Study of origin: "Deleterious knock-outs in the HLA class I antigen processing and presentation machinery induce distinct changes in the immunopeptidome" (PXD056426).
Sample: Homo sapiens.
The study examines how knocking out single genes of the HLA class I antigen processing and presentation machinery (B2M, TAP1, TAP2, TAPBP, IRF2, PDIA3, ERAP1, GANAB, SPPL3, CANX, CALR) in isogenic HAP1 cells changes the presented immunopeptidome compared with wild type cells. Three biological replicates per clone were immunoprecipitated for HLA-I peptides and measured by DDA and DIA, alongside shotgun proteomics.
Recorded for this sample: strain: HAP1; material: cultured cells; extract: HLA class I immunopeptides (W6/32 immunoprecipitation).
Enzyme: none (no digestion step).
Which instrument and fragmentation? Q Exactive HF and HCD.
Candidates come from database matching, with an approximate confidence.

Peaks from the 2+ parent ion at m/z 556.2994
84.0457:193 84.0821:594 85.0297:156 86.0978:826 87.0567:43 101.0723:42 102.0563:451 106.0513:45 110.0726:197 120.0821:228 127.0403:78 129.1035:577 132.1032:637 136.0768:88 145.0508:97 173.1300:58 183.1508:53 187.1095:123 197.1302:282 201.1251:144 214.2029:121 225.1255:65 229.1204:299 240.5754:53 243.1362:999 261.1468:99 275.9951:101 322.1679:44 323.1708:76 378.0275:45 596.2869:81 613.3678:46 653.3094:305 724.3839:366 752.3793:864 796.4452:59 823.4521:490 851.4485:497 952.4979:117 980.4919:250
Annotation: [(132.1032, "y1"), (261.1468, "y2"), (596.2869, "b4"), (653.3094, "b5"), (752.3793, "b6"), (851.4485, "b7"), (980.4919, "b8"), (243.1362, "y2-H2O"), (724.3839, "a6"), (823.4521, "a7"), (952.4979, "a8"), (201.1251, "int VE-CO"), (229.1204, "int VE"), (84.0457, "Imm-E-H2O"), (86.0978, "Imm-L/I"), (102.0563, "Imm-E"), (120.0821, "Imm-F"), (136.0768, "Imm-Y")]
Call: RFYEGVVEL
Confidence: firm
Formula: C52H78N12O15
Monoisotopic mass: 1110.5710 Da
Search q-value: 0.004
Protein match: Nuclear pore complex protein Nup155 (NUP155, O75694)
Precursor neutral mass: 1110.584 Da